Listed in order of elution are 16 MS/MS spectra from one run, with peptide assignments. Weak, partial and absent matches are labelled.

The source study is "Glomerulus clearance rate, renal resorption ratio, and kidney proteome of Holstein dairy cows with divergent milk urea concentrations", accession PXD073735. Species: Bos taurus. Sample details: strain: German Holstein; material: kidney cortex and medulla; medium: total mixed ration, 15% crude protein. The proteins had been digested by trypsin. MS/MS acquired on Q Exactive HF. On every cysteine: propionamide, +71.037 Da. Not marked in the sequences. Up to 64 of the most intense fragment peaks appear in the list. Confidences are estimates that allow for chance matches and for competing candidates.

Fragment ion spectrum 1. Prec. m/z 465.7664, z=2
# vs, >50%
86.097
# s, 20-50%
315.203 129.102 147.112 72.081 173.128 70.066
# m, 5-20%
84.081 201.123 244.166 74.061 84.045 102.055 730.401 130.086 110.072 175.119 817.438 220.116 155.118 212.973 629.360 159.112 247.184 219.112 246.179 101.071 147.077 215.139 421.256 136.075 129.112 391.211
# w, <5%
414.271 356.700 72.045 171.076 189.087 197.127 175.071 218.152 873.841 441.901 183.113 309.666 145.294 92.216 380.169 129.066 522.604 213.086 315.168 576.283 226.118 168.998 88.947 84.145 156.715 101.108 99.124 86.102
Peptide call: LSTSQVPAK - confident, 99%
Molecular formula: C40H71N11O14
Monoisotopic mass: 929.5182 Da
Backbone bonds with an ion: 7 of 8
Fragment annotation: {"imm P": 70.066, "imm V": 72.081, "imm T": 74.061, "imm Q-NH3": 84.045, "imm K-NH3": 84.081, "imm L/I": 86.097, "imm Q": 101.071, "imm K": 101.108, "y1-H2O": 129.102, "y1-NH3": 130.086, "y1": 147.112, "int(ST-H2O)": 171.076, "a2": 173.128, "b2-H2O": 183.113, "int(ST)": 189.087, "int(VP)": 197.127, "b2": 201.123, "y2": 218.152, "int(SQV)": 315.168, "y3": 315.203, "y7-H2O²⁺": 356.700, "y4": 414.271, "y6": 629.360, "y7": 730.401, "y8": 817.438}

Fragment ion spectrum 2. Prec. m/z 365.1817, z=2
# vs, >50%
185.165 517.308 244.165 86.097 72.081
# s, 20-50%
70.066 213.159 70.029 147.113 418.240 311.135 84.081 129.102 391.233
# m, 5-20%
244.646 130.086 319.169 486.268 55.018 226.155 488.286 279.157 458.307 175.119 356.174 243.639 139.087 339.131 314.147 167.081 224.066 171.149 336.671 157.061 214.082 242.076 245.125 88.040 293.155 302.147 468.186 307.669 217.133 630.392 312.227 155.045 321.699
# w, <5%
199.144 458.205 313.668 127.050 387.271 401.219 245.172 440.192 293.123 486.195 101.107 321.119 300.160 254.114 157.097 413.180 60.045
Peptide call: GD(-h2o)SPFPK - likely, 70%; alternatively GDS(-h2o)PFPK - unlikely, 20%
Fragment annotation (best match): {"imm S": 60.045, "imm P": 70.066, "imm K-NH3": 84.081, "imm K": 101.107, "a2": 127.050, "y1-H2O": 129.102, "y1-NH3": 130.086, "y1": 147.113, "b2": 155.045, "a3": 214.082, "b3-H2O": 224.066, "y2-H2O": 226.155, "b3": 242.076, "y2": 244.165, "y4²⁺": 244.646, "y5-H2O²⁺": 279.157, "a4": 311.135, "b4-H2O": 321.119, "y6²⁺": 336.671, "b4": 339.131, "precursor-H2O²⁺": 356.174, "y3": 391.233, "a5": 458.205, "b5-H2O": 468.186, "b5": 486.195, "y4": 488.286}

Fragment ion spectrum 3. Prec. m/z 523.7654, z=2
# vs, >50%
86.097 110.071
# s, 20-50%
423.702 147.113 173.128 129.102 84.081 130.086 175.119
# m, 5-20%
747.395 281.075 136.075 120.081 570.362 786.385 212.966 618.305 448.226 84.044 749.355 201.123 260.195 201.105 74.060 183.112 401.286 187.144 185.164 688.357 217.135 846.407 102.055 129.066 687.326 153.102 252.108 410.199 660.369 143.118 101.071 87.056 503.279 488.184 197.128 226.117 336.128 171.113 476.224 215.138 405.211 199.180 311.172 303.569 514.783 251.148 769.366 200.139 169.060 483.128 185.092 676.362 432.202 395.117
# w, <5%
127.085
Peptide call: SIPMDN(deam)QIK - likely, 65%; alternatively SIPMDNQ(deam)IK - unlikely, 30%
Fragment annotation (best match): {"imm Q-NH3": 84.044, "imm K-NH3": 84.081, "imm L/I": 86.097, "imm Q": 101.071, "y1-H2O": 129.102, "y1-NH3": 130.086, "y1": 147.113, "a2": 173.128, "b2-H2O": 183.112, "b2": 201.123, "y2": 260.195, "y7²⁺": 423.702, "y4": 503.279, "y5": 618.305, "y6": 749.355, "y7": 846.407}

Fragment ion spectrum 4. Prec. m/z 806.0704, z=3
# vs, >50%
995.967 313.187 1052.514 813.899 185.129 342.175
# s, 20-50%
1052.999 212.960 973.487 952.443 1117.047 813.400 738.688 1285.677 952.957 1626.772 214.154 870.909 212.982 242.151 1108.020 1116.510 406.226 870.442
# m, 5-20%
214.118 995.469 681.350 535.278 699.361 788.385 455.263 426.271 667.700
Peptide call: AIQISYNPDQ(deam)PSKPNNIESATK - likely, 70%; alternatively AIQISYN(deam)PDQPSKPNNIESATK - unlikely, 15%; alternatively another sequence or form - unlikely, 15%
Fragment annotation (best match): {"b2": 185.129, "int(IQ-CO)": 214.154, "int(IQ)": 242.151, "b3": 313.187, "int(NNI)": 342.175, "y4": 406.226, "b4": 426.271, "y5": 535.278, "y13-NH3²⁺": 699.361, "y15²⁺": 813.899, "b8-NH3": 870.442, "y16²⁺": 870.909, "y17²⁺": 952.443, "y9": 973.487, "y18²⁺": 995.967, "y19²⁺": 1052.514, "y20-NH3²⁺": 1108.020, "y12": 1285.677, "y15": 1626.772}

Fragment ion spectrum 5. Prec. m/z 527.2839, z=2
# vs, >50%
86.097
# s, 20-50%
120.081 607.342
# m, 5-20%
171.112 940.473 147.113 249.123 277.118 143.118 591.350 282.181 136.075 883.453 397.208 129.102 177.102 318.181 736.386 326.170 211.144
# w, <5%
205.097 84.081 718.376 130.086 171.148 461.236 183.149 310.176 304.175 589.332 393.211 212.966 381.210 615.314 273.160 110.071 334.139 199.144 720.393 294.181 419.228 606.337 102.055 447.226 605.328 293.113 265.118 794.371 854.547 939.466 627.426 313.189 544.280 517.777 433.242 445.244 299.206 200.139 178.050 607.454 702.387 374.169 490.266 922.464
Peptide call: LGFEP(ox)LAYK - possible, 50%; alternatively another sequence or form - possible, 50%
Fragment annotation: {"imm K-NH3": 84.081, "imm L/I": 86.097, "imm E": 102.055, "imm F": 120.081, "y1-H2O": 129.102, "y1-NH3": 130.086, "imm Y": 136.075, "a2": 143.118, "y1": 147.113, "b2": 171.112, "int(GF-CO)": 177.102, "int(GF)": 205.097, "int(FE-CO)": 249.123, "int(FE)": 277.118, "y5²⁺": 304.175, "y2": 310.176, "b3": 318.181, "int(GFE)": 334.139, "y3": 381.210, "a4": 419.228, "b4": 447.226, "int(P(ox)LAY)": 461.236, "y5": 607.342, "y6-H2O": 718.376, "y6": 736.386, "y7": 883.453, "y8-H2O": 922.464, "y8": 940.473}

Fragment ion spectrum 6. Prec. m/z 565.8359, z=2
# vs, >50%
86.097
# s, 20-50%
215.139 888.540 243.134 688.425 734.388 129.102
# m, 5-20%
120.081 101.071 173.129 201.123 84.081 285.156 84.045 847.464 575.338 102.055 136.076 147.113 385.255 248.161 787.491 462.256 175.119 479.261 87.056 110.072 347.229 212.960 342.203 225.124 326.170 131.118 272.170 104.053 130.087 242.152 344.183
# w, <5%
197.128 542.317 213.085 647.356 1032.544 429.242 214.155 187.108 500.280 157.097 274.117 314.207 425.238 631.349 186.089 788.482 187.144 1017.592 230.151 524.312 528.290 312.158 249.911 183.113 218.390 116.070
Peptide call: LQ(deam)TVILDVTK - confident, 99%
Molecular formula: C51H91N11O17
Monoisotopic mass: 1129.6594 Da
Backbone bonds with an ion: 9 of 9
Fragment annotation: {"imm K-NH3": 84.081, "imm L/I": 86.097, "y1-H2O": 129.102, "y1-NH3": 130.087, "y1": 147.113, "int(TV-CO)": 173.129, "int(TV-H2O)": 183.113, "int(TV)": 201.123, "a2": 215.139, "b2-H2O": 225.124, "y2-H2O": 230.151, "b2": 243.134, "y2": 248.161, "int(TVI)": 314.207, "b3-H2O": 326.170, "int(ILD)": 342.203, "b3": 344.183, "y3": 347.229, "b4-H2O": 425.238, "y4": 462.256, "y5": 575.338, "y6": 688.425, "y7": 787.491, "y8": 888.540, "y9": 1017.592}

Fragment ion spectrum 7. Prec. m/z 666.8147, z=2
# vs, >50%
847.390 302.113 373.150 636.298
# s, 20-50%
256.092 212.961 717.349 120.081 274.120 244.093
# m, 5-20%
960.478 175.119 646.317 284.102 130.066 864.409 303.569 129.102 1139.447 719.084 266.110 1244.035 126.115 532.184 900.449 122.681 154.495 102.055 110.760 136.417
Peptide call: DWALPNPSW(diox)SK - unlikely, 35%; alternatively another sequence or form - likely, 65%
Fragment annotation: {"y1-H2O": 129.102, "a2": 274.120, "b2-H2O": 284.102, "b2": 302.113, "b3": 373.150, "y5": 636.298, "y7": 847.390, "y8": 960.478}

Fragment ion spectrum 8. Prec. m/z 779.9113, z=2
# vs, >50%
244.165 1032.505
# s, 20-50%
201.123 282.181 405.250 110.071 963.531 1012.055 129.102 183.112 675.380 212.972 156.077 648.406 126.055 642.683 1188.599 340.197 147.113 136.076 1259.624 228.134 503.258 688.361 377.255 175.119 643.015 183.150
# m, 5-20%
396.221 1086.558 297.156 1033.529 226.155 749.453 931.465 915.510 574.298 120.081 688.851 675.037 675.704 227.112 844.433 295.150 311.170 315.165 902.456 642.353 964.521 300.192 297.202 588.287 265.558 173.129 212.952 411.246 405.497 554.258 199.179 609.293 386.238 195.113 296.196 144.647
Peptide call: ISVAGVTSGNVAYLAH - confident, 99%
Molecular formula: C69H111N19O22
Monoisotopic mass: 1557.8151 Da
Backbone bonds with an ion: 11 of 15
Fragment annotation: {"imm H": 110.071, "imm Y": 136.076, "y1": 156.077, "a2": 173.129, "b2-H2O": 183.112, "b2": 201.123, "y2": 227.112, "int(VAG)": 228.134, "b3-H2O": 282.181, "b3": 300.192, "int(SVAG)": 315.165, "y3": 340.197, "y4": 503.258, "y5": 574.298, "y8": 844.433, "y9": 931.465, "y10": 1032.505, "y12": 1188.599, "y13": 1259.624}

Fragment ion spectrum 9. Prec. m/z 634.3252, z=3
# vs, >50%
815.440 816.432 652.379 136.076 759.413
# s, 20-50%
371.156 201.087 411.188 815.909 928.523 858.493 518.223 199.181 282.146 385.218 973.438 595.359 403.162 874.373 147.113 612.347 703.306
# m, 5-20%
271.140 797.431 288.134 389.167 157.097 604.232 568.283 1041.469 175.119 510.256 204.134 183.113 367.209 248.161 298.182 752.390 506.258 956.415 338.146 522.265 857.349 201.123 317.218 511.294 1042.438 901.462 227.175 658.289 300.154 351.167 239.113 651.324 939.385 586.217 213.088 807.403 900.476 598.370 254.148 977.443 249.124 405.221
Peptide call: VGNPW(kyn)DSNVLYGPLHTK - probable, 85%; alternatively another sequence or form - unlikely, 15%
Molecular formula: C86H129N23O26
Monoisotopic mass: 1899.9479 Da
Backbone bonds with an ion: 10 of 16
Fragment annotation: {"imm Y": 136.076, "y1": 147.113, "b2": 157.097, "int(HT)": 239.113, "y2": 248.161, "b3": 271.140, "int(PW(kyn))": 288.134, "y5²⁺": 298.182, "b4-NH3": 351.167, "y3-H2O": 367.209, "y3": 385.218, "int(PW(kyn)D)": 403.162, "y5": 595.359, "int(PW(kyn)DSN)": 604.232, "y6": 652.379, "int(PW(kyn)DSNV)": 703.306, "y7-H2O": 797.431, "y14-NH3²⁺": 807.403, "y7": 815.440, "y14²⁺": 815.909, "b8-NH3": 857.349, "b8": 874.373, "y8": 928.523, "b9-NH3": 956.415, "b9": 973.438}

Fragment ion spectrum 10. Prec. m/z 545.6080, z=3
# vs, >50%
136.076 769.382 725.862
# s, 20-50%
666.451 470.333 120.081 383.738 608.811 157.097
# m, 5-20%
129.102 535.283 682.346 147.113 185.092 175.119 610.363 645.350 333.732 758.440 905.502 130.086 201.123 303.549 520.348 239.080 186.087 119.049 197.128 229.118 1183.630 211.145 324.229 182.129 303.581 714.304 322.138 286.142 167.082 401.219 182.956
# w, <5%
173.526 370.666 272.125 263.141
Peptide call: PSSFFGMDRPPQLR - confident, 99%
Molecular formula: C73H111N21O20S
Monoisotopic mass: 1633.8035 Da
Backbone bonds with an ion: 8 of 13
Fragment annotation: {"imm F": 120.081, "a2": 157.097, "b2-H2O": 167.082, "y1": 175.119, "b2": 185.092, "b3": 272.125, "int(SSF)": 322.138, "y6²⁺": 383.738, "y9²⁺": 535.283, "y10²⁺": 608.811, "y5": 610.363, "y11²⁺": 682.346, "y12²⁺": 725.862, "y13²⁺": 769.382}

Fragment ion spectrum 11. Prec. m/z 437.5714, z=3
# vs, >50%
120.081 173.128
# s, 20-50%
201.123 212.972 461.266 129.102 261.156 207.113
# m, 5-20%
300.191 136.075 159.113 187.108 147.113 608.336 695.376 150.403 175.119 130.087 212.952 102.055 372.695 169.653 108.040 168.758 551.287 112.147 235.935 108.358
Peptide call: SLVESVSFSLNK isolated at M+1 - confident, 99%
Molecular formula: C58H96N14O20
Monoisotopic mass: 1308.6925 Da
Backbone bonds with an ion: 7 of 11
Fragment annotation: {"imm E": 102.055, "imm F": 120.081, "y1-H2O": 129.102, "y1-NH3": 130.087, "y1": 147.113, "int(SV-CO)": 159.113, "a2": 173.128, "int(SV)": 187.108, "b2": 201.123, "y2": 261.156, "b3": 300.191, "y4": 461.266, "y5": 608.336, "y6": 695.376}

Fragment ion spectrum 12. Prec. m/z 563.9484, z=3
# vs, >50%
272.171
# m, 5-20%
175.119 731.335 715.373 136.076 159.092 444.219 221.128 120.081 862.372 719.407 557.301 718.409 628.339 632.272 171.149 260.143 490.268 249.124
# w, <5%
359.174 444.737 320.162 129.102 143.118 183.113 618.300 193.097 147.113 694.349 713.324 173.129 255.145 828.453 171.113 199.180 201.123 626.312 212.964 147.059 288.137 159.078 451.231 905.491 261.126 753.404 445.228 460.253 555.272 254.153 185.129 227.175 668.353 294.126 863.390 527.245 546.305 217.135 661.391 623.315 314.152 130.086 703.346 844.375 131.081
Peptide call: CLASGEVMISALGDPR - confident, 99%
Molecular formula: C70H120N20O24S2
Monoisotopic mass: 1688.8226 Da
Backbone bonds with an ion: 11 of 15
Fragment annotation: {"int(LG-CO)": 143.118, "a1": 147.059, "int(LG)": 171.113, "int(IS-CO)": 173.129, "y1": 175.119, "int(IS-H2O)": 183.113, "int(LA)": 185.129, "int(IS)": 201.123, "y2-NH3": 255.145, "a2": 260.143, "y2": 272.171, "b2": 288.137, "b3": 359.174, "y4": 444.219, "y5": 557.301, "y6": 628.339, "b6": 632.272, "a7": 703.346, "b7-H2O": 713.324, "y7": 715.373, "b7": 731.335, "y8": 828.453, "b8-H2O": 844.375, "b8": 862.372}

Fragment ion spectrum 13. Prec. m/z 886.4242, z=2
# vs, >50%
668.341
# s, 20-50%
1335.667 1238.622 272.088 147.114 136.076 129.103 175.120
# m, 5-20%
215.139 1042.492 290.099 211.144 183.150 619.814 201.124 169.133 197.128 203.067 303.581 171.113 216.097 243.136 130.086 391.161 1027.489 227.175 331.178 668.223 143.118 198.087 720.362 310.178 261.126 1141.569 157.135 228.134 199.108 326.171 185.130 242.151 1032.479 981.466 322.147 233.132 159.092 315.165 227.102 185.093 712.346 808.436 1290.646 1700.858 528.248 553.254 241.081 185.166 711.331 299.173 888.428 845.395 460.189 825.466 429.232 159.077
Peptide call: SDSFPPVTNWLW(diox)YK - probable, 85%; alternatively another sequence or form - unlikely, 15%
Molecular formula: C85H114N18O24
Monoisotopic mass: 1770.8253 Da
Backbone bonds with an ion: 9 of 13
Fragment annotation: {"y1-H2O": 129.103, "y1-NH3": 130.086, "imm Y": 136.076, "y1": 147.114, "imm W": 159.092, "int(PV-CO)": 169.133, "int(PV)": 197.128, "int(TN-H2O)": 198.087, "int(VT)": 201.124, "b2": 203.067, "int(TN)": 216.097, "b3-H2O": 272.088, "b3": 290.099, "y2": 310.178, "int(VTN)": 315.165, "y3": 528.248, "y9²⁺": 619.814, "y10²⁺": 668.341, "y7": 1042.492, "y8": 1141.569, "y9": 1238.622, "y10": 1335.667}

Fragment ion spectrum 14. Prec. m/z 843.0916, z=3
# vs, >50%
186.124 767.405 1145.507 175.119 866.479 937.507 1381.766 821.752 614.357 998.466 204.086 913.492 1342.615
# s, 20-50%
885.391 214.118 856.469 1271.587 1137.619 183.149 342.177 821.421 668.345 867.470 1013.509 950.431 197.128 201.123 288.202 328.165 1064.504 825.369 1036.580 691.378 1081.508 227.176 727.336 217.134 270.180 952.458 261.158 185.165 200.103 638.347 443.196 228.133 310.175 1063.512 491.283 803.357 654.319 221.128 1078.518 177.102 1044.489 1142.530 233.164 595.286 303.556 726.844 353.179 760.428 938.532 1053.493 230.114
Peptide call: RPEMGDQALM(ox)PFTVAVVHEVQR isolated at M+1 - probable, 90%
Molecular formula: C109H176N32O33S2
Monoisotopic mass: 2525.2519 Da
Backbone bonds with an ion: 10 of 21
Fragment annotation: {"y1": 175.119, "int(VAV)": 270.180, "b8²⁺": 443.196, "y5": 668.345, "y12²⁺": 691.378, "y6": 767.405, "precursor-CH4SO³⁺": 821.421, "precursor-CH4SO³⁺+i": 821.752, "y7": 866.479, "b8": 885.391, "y8": 937.507, "b9": 998.466, "y9": 1036.580, "y19-H2O²⁺": 1063.512, "b10-CH4SO": 1081.508, "y10": 1137.619, "b10": 1145.507, "y12": 1381.766}

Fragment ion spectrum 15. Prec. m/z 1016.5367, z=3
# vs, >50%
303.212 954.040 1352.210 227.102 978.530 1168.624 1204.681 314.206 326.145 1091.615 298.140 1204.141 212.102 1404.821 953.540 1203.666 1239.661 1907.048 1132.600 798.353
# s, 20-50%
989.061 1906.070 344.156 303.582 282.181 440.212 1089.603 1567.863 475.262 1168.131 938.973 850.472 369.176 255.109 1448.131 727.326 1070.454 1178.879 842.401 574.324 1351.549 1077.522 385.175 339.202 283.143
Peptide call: AGGSAPEAAASAEAPLQYSLLLQYLVGDKR isolated at M+1 - confident, 99%
Molecular formula: C135H216N36O44
Monoisotopic mass: 3045.5771 Da
Backbone bonds with an ion: 15 of 29
Fragment annotation: {"int(PE)": 227.102, "b4-H2O": 255.109, "int(APL)": 282.181, "int(APE)": 298.140, "y2": 303.212, "int(SLL)": 314.206, "b5-H2O": 326.145, "int(PLQ)": 339.202, "b5": 344.156, "int(APEA)": 369.176, "int(PEAAA)": 440.212, "y4": 475.262, "y5": 574.324, "y7": 850.472, "y16²⁺": 953.540, "y16²⁺+i": 954.040, "y8": 978.530, "y17²⁺": 989.061, "b13": 1070.454, "y9": 1091.615, "y20²⁺": 1132.600, "y21²⁺": 1168.131, "y21²⁺+i": 1168.624, "y22²⁺": 1203.666, "y10": 1204.681, "y25²⁺": 1352.210, "y12": 1404.821, "y13": 1567.863, "y16": 1906.070}

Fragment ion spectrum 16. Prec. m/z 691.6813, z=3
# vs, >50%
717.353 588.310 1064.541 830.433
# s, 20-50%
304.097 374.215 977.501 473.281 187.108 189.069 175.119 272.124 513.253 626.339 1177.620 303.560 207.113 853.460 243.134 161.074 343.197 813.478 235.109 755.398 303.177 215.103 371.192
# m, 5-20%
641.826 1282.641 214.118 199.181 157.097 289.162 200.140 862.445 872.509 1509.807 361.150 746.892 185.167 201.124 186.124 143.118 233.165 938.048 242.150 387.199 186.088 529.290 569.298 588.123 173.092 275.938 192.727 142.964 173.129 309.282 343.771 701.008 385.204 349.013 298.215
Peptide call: GMDVSFSGILSFIEDVAQR isolated at M+2 - confident, 99%
Molecular formula: C91H143N23O30S
Monoisotopic mass: 2070.0092 Da
Backbone bonds with an ion: 12 of 18
Fragment annotation: {"a2": 161.074, "int(LS-CO)": 173.129, "y1": 175.119, "int(VS)": 187.108, "b2": 189.069, "int(LS)": 201.124, "int(SF-CO)": 207.113, "int(DV)": 215.103, "int(SF)": 235.109, "int(IE)": 243.134, "y2": 303.177, "b3": 304.097, "y3": 374.215, "y4": 473.281, "y5": 588.310, "y6": 717.353, "y7": 830.433, "y8": 977.501, "y9": 1064.541, "y10": 1177.620}